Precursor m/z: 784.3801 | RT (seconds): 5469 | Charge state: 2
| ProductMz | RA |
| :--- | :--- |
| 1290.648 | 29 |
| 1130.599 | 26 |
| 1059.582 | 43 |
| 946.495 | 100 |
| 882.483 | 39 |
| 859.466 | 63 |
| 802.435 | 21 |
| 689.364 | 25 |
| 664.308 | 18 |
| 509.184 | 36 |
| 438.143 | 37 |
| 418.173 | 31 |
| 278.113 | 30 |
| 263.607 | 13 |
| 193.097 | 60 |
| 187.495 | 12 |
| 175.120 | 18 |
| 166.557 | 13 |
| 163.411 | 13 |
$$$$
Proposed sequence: [Carbamidomethyl]-YGC[Carbamidomethyl]ALSGLQGSEIR, probability 0.75; or none of these, probability 0.25
What each peak is: 946.495 = y(9), 859.466 = y(8), 193.097 = a(1), 1059.582 = y(10), 438.143 = b(3), 509.184 = b(4), 278.113 = b(2), 1290.648 = y(12), 689.364 = y(6), 802.435 = y(7), 175.120 = y(1)

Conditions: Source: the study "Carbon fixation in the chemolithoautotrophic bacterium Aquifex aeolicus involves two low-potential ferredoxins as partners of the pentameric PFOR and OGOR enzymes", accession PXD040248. Sample organism: Aquifex aeolicus. Sample details: strain: VF5; material: cells; medium: SME mineral medium with H2/CO2 and thiosulfate; time: late exponential phase; extract: soluble fraction. Proteolysis: trypsin. Mass spectrometer Q Exactive, fragmentation HCD.